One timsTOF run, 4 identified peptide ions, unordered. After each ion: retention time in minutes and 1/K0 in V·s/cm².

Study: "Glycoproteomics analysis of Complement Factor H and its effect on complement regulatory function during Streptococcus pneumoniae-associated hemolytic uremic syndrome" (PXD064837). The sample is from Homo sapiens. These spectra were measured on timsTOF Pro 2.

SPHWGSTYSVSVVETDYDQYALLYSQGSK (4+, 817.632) RT 17.5 min; 1/K0 = 1.010
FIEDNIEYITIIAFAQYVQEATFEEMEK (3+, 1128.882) RT 28.2 min; 1/K0 = 1.285
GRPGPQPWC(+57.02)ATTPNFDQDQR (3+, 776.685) RT 12.1 min; 1/K0 = 0.921
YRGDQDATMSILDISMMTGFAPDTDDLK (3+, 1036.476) RT 20.9 min; 1/K0 = 1.073